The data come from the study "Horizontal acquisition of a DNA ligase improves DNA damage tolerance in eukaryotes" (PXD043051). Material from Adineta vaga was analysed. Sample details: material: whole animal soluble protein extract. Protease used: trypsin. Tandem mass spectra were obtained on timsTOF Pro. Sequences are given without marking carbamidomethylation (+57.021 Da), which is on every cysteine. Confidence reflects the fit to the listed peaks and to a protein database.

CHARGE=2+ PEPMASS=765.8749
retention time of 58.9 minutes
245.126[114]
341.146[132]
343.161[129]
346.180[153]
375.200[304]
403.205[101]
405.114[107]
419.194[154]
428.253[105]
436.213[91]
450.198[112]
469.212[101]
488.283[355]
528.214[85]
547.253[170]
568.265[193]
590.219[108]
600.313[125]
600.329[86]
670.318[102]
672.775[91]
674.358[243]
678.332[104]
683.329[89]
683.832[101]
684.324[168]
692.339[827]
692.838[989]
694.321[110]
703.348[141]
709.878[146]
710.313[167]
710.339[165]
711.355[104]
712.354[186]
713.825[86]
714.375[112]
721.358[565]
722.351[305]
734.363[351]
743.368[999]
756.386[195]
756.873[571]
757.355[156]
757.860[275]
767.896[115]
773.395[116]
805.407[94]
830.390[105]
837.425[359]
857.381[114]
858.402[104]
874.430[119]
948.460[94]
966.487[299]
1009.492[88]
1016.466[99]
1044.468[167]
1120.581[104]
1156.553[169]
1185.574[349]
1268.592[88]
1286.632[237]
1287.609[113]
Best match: FPTGYQYWLNNK - 99%
Modifications: none
Molecular formula: C74H99N17O19
Precursor mass error: +3.2 ppm
Intensity explained: 49%
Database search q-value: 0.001
Precursor neutral mass: 1529.735 Da
Cleavage: one end was not made by the enzyme
Fragment ions:
y3 375.200
y4 488.283
y5 674.358
y6 837.425
y9 1185.574
y10 1286.632
y11(2+) 692.339
b2 245.126
b3 346.180
b4 403.205
b6 694.321
b7 857.381
b9 1156.553
y7-17 948.460
y10-18 1268.592
y11-18(2+) 683.329
y11-17(2+) 683.832
prec-18(2+) 756.873
prec-17(2+) 757.355
internal PTGY 419.194
internal TGYQ 450.198
internal PTGYQ 547.253
internal PTGYQY 710.313
y11(2+) isotope 692.838
prec-17(2+) isotope 757.860